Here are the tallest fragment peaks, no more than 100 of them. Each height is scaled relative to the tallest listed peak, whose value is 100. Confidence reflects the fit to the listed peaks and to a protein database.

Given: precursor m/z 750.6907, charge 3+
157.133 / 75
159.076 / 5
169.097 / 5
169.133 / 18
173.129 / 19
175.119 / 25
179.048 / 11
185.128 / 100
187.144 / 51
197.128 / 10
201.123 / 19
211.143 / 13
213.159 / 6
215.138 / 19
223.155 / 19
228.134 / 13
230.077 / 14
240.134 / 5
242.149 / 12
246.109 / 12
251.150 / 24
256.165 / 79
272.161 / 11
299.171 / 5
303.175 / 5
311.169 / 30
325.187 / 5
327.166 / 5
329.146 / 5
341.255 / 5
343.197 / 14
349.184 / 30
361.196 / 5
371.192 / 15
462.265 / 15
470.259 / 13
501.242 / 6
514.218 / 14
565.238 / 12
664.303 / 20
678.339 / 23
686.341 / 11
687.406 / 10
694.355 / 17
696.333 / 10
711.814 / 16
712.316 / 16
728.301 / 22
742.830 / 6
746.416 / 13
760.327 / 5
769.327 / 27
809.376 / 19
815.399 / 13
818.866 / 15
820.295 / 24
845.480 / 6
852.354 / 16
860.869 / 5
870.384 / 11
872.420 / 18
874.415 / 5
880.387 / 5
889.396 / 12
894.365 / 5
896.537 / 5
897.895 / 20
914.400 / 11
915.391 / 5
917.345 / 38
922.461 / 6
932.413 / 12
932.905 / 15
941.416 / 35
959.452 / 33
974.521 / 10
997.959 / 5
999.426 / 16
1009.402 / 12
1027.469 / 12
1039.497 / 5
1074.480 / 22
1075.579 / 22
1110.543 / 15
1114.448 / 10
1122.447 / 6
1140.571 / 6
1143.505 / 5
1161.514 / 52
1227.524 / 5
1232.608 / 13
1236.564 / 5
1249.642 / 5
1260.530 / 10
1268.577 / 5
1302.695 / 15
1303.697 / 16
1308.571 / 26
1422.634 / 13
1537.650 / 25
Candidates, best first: {"ALALSGTVDNFSDSGHSEISSR": "secure, 99%"}
Modified residues: none | Formula: C93H148N28O37 | Theoretical neutral mass: 2249.0560 Da | Backbone bonds with an ion: 17 of 21 | Source protein: Rap guanine nucleotide exchange factor 2 (Rapgef2, Q8CHG7) | Position in protein: 1129-1150 | Organism: Mus musculus | Observed mass: 2249.050 Da | Termini: one end was not made by the enzyme
Fragment matches:
a2 157.133
int. GT 159.076
int. LS-CO 173.129
y1 175.119
b2 185.128
int. LS 201.123
int. DN 230.077
int. SGT 246.109
b3 256.165
int. ALS 272.161
int. VDN 329.146
y3 349.184
y4 462.265
y6 678.339
y13++ 711.814
y13++ 13C 712.316
y14-H2O++ 760.327
y14++ 769.327
y7 815.399
y15++ 818.866
y16-NH3++ 860.869
y8 872.420
y17++ 897.895
y18-H2O++ 932.413
y18-NH3++ 932.905
y18++ 941.416
y9 959.452
y19++ 997.959
y10 1074.480
y11-H2O 1143.505
y11 1161.514
y12 1308.571
y13 1422.634
y14 1537.650

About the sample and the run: The material is from Mus musculus. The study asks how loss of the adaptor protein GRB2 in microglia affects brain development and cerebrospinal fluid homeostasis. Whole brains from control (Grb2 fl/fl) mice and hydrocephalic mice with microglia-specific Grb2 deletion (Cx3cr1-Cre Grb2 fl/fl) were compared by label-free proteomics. Whole brain lysed in RIPA, reduced, alkylated, chloroform/methanol precipitated, LysC/trypsin digested, C18 desalted; nanoLC (nanoACQUITY C18, 180 min gradient) on Q Exactive Plus, data-dependent top-20 HCD, label-free quantification. Conditions of this sample: material: whole brain; genotype: wild type (Grb2 fl/fl control). For digestion, trypsin was used. Spectra were acquired by HCD fragmentation; the instrument was Q Exactive Plus.